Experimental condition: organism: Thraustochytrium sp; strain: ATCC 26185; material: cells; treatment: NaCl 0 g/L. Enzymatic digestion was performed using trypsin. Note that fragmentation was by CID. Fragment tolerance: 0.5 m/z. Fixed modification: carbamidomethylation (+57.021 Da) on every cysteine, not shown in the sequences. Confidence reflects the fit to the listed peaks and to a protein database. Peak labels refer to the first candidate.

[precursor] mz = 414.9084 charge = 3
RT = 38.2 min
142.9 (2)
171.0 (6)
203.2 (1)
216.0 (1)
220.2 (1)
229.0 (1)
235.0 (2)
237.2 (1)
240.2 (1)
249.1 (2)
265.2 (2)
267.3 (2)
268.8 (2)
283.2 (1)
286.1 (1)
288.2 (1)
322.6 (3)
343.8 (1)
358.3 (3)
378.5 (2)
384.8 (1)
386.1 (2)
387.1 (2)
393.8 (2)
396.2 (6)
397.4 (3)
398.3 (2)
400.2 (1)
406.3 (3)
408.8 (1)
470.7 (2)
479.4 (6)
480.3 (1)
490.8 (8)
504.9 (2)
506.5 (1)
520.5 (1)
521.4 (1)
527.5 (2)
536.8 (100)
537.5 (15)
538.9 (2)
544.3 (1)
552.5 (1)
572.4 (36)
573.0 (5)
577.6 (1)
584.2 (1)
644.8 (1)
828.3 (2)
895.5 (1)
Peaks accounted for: 322.6: y5++; 828.3: y7; 479.4: y8++; 536.8: y9++; 572.4: y10++; 171.0: b2
Proposed sequence: VADELADILKR
Match confidence: 0.99
Elemental formula: C54H95N15O18 | Mass error: +4.4 ppm | Matched intensity: 61% | Bond coverage: 5 of 10 | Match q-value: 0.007 | Measured neutral mass: 1241.703 Da